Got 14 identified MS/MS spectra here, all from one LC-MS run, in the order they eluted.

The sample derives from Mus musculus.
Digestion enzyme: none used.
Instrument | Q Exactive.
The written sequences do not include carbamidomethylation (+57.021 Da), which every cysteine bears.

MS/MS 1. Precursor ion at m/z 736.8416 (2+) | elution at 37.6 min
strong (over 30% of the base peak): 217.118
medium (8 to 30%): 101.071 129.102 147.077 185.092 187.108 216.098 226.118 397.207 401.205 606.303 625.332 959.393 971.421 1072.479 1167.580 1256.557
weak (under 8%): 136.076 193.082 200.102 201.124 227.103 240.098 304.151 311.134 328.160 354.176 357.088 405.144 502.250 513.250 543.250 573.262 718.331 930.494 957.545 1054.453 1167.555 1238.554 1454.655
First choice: IPSKDEDADTPSPT, 90%
Peak identities: [(217.118, "y2"), (304.151, "y3"), (401.205, "y4"), (502.250, "y5"), (971.421, "b9"), (1054.453, "b10-H2O"), (1072.479, "b10"), (1238.554, "b12-H2O"), (1256.557, "b12")]

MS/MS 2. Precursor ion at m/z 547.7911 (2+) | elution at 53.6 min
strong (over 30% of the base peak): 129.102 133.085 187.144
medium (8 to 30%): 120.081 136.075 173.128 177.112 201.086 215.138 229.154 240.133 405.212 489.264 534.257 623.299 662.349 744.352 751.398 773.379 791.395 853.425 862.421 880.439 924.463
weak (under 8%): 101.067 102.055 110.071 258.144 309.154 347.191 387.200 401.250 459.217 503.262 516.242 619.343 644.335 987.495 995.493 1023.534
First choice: TIEKFEKEA, 99%
Peak identities: [(102.055, "immonium E"), (120.081, "immonium F"), (187.144, "a2"), (201.086, "y2-H2O"), (215.138, "b2"), (240.133, "EK-H2O internal"), (258.144, "EK internal"), (347.191, "y3"), (387.200, "EKF-H2O internal"), (405.212, "EKF internal"), (503.262, "b8++"), (534.257, "EKFE internal"), (619.343, "b5"), (623.299, "y5"), (751.398, "y6"), (862.421, "y7-H2O"), (880.439, "y7")]

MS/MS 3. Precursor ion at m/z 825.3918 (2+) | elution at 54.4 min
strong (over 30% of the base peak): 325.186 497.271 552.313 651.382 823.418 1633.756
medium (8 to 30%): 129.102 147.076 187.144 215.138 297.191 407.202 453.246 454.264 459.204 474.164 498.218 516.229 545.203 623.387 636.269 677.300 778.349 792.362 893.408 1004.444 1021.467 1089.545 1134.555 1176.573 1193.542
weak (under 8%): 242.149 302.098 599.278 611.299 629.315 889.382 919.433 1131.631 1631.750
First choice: TLDDAIQTGVDNPGHP, 90%
Peak identities: [(187.144, "a2"), (215.138, "b2"), (302.098, "DDA internal"), (407.202, "y4"), (498.218, "b5-H2O"), (516.229, "b5"), (611.299, "b6-H2O"), (629.315, "b6"), (636.269, "y6"), (792.362, "y8"), (893.408, "y9"), (1004.444, "y10-NH3"), (1021.467, "y10"), (1134.555, "y11")]

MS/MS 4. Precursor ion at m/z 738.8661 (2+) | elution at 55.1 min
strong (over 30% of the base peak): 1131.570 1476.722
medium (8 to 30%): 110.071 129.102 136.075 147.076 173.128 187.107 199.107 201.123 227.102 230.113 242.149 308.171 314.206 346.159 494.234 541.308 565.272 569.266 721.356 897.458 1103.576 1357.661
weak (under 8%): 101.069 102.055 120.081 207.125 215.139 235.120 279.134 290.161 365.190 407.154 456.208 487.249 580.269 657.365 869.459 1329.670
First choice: IVGRDPAGMPHPET, 90%
Peak identities: [(102.055, "y1-H2O"), (110.071, "immonium H"), (346.159, "y3"), (541.308, "b5"), (580.269, "y5"), (869.459, "a9"), (897.458, "b9"), (1103.576, "a11"), (1131.570, "b11"), (1329.670, "a13"), (1357.661, "b13"), (1476.722, "parent")]

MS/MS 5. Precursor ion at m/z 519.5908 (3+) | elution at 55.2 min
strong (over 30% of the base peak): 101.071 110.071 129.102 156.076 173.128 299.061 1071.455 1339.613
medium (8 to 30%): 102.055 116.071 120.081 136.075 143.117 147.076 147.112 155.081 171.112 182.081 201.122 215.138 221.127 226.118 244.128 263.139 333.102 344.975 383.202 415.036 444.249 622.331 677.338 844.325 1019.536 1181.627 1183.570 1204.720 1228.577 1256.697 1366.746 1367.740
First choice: TVQGSGHQEHINIH, 90%
Peak identities: [(101.071, "immonium Q"), (102.055, "immonium E"), (110.071, "immonium H"), (156.076, "y1"), (173.128, "a2"), (201.122, "b2"), (383.202, "y3"), (1228.577, "y11"), (1339.613, "y12-NH3")]

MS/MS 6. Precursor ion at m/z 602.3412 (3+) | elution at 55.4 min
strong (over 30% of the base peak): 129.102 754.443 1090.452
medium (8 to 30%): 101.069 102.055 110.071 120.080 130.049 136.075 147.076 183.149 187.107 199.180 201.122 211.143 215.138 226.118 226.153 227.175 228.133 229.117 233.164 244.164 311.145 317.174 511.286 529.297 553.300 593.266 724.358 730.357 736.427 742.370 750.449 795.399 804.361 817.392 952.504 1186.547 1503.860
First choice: (+42.01)-ATSPQKSPLVPKSPTPK, 90%
Peak identities: [(101.069, "immonium Q"), (129.102, "y1-H2O"), (187.107, "a2"), (226.153, "y2-H2O"), (244.164, "y2"), (511.286, "y5-H2O"), (529.297, "y5"), (724.358, "b7-H2O"), (736.427, "y7-H2O"), (742.370, "b7"), (754.443, "y7"), (952.504, "b9")]

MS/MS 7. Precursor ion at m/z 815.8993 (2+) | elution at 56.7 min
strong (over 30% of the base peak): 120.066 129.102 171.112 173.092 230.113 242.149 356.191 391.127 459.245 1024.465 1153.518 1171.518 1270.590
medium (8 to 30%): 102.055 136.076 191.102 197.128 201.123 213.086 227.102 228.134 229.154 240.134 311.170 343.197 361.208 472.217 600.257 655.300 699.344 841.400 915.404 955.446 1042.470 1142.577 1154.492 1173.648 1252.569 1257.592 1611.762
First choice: AGINPSDSVNSEVLGAT, 99%
Peak identities: [(102.055, "y1-H2O"), (120.066, "y1"), (171.112, "GI internal"), (173.092, "y2-H2O"), (191.102, "y2"), (228.134, "IN internal"), (230.113, "y3-H2O"), (242.149, "b3"), (343.197, "y4-H2O"), (356.191, "b4"), (361.208, "y4"), (600.257, "PSDSVN internal"), (655.300, "b7"), (841.400, "b9"), (955.446, "b10"), (1024.465, "b11-H2O"), (1042.470, "b11"), (1153.518, "b12-H2O"), (1154.492, "b12-NH3"), (1171.518, "b12"), (1252.569, "b13-H2O"), (1257.592, "y13-H2O"), (1270.590, "b13")]

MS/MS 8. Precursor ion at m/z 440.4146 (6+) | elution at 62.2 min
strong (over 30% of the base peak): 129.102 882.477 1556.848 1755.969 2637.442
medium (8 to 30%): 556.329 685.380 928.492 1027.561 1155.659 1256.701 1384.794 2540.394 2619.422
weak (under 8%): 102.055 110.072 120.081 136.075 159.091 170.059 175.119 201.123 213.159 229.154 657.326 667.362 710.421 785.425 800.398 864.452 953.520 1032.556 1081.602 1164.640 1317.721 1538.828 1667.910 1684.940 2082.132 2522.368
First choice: PKRKAEGDAKGDKTKVKDEPQRR, 99%
Peak identities: [(102.055, "immonium E"), (175.119, "y1"), (556.329, "y4"), (667.362, "y5-H2O"), (710.421, "b6"), (800.398, "y6"), (882.477, "b8"), (928.492, "y7"), (953.520, "b9"), (1027.561, "y8"), (1032.556, "b19-H2O++"), (1081.602, "b10"), (1155.659, "y9"), (1256.701, "y10"), (1384.794, "y11"), (1538.828, "y13-H2O"), (1556.848, "y13"), (1667.910, "y14-NH3"), (1684.940, "y14"), (1755.969, "y15"), (2082.132, "b19"), (2522.368, "y22-H2O"), (2540.394, "y22"), (2637.442, "parent")]

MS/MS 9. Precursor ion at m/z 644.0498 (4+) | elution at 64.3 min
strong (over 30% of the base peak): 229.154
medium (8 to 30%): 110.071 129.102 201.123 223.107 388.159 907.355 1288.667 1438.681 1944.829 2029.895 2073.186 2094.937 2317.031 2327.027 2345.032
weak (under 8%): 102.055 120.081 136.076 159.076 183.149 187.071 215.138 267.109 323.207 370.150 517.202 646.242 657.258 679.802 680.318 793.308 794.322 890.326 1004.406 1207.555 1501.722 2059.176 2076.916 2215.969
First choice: SYHEEFNPPKEPMKDDITGEPL, 90%
Peak identities: [(102.055, "immonium E"), (110.071, "immonium H"), (120.081, "immonium F"), (136.076, "immonium Y"), (159.076, "TG internal"), (187.071, "GE internal"), (215.138, "IT internal"), (223.107, "a2"), (229.154, "y2"), (267.109, "HE internal"), (323.207, "PPK internal"), (370.150, "b3-H2O"), (388.159, "b3"), (517.202, "b4"), (646.242, "b5"), (679.802, "b11++"), (793.308, "b6"), (890.326, "b7-NH3"), (907.355, "b7"), (1004.406, "b8"), (1944.829, "b16"), (2215.969, "b19"), (2317.031, "a20"), (2327.027, "b20-H2O"), (2345.032, "b20")]

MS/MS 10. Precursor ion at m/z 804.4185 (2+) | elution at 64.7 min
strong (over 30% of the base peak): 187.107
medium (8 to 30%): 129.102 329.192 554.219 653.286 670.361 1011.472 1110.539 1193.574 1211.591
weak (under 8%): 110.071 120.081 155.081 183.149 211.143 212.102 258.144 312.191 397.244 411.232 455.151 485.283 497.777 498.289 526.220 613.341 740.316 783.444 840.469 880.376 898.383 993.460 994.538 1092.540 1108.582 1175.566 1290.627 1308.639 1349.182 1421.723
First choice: SDDHVVSGTLVTPLPA, 99%
Peak identities: [(110.071, "immonium H"), (183.149, "PL-CO internal"), (187.107, "y2"), (211.143, "PL internal"), (312.191, "TPL internal"), (397.244, "y4"), (455.151, "b4"), (498.289, "y5"), (526.220, "a5"), (554.219, "b5"), (653.286, "b6"), (740.316, "b7"), (880.376, "b9-H2O"), (898.383, "b9"), (993.460, "b10-H2O"), (1011.472, "b10"), (1110.539, "b11"), (1193.574, "b12-H2O"), (1211.591, "b12"), (1290.627, "b13-H2O"), (1308.639, "b13"), (1421.723, "b14")]

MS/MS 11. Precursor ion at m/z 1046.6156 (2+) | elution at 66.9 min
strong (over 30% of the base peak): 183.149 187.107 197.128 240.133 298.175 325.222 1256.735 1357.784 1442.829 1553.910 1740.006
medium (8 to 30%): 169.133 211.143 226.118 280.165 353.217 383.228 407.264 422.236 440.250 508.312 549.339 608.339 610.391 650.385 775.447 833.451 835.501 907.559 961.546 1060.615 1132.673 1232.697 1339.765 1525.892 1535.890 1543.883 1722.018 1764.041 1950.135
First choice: AAPIPVTPIGTLKPQPQPVPA, 99%
Peak identities: [(169.133, "PV-CO internal"), (183.149, "PI-CO internal"), (187.107, "y2"), (197.128, "PV internal"), (211.143, "PI internal"), (226.118, "PQ internal"), (240.133, "b3"), (280.165, "PVT-H2O internal"), (298.175, "PVT internal"), (325.222, "a4"), (353.217, "b4"), (383.228, "y4"), (407.264, "PIPV internal"), (422.236, "PQPV internal"), (508.312, "PIPVT internal"), (549.339, "b6"), (608.339, "y6"), (610.391, "PIGTLK internal"), (650.385, "b7"), (833.451, "y8"), (961.546, "y9"), (1232.697, "y12"), (1442.829, "y14"), (1543.883, "y15"), (1740.006, "y17"), (1950.135, "y19")]

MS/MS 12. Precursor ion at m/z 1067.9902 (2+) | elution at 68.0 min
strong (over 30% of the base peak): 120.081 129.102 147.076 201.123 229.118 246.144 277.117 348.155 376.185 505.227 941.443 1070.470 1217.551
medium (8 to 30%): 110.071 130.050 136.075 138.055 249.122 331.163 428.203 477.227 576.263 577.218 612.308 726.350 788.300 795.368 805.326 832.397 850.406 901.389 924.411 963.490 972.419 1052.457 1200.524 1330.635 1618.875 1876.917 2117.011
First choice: DIFEANDLFENTNHTQVQ, 99%
Peak identities: [(110.071, "immonium H"), (120.081, "immonium F"), (130.050, "y1-NH3"), (147.076, "y1"), (201.123, "a2"), (229.118, "b2"), (246.144, "y2"), (249.122, "FE-CO internal"), (277.117, "FE internal"), (348.155, "FEA internal"), (376.185, "b3"), (505.227, "b4"), (576.263, "b5"), (612.308, "y5"), (726.350, "y6"), (788.300, "b7-NH3"), (901.389, "b8-NH3"), (924.411, "y8-NH3"), (941.443, "y8"), (1200.524, "y10-NH3"), (1217.551, "y10"), (1330.635, "y11")]

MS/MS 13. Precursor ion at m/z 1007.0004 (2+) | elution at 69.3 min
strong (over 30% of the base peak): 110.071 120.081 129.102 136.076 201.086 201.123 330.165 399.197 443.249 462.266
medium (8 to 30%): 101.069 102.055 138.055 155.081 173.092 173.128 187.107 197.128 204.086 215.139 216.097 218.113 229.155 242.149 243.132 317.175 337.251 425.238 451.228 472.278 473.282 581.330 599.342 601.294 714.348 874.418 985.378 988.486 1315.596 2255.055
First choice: TVELVGVGPEAGWSQGDLQA, 90%
Peak identities: [(102.055, "immonium E"), (173.128, "a2"), (201.086, "y2-NH3"), (201.123, "b2"), (218.113, "y2"), (330.165, "b3"), (425.238, "b4-H2O"), (443.249, "b4"), (581.330, "b6-H2O"), (599.342, "b6"), (1315.596, "y13")]

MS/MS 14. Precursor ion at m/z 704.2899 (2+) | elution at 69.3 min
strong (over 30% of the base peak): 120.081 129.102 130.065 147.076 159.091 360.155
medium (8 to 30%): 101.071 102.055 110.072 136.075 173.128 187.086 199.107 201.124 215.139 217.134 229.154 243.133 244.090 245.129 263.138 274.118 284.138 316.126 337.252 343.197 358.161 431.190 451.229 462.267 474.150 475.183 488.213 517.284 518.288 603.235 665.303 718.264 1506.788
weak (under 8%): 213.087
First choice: IEDPFDQDDWGA, 90%
Peak identities: [(101.071, "immonium Q"), (102.055, "immonium E"), (120.081, "immonium F"), (147.076, "y2"), (159.091, "immonium W"), (215.139, "a2"), (243.133, "b2"), (358.161, "b3"), (360.155, "DPF internal"), (474.150, "DQDD internal"), (475.183, "DPFD internal"), (488.213, "PFDQ internal"), (718.264, "PFDQDD internal")]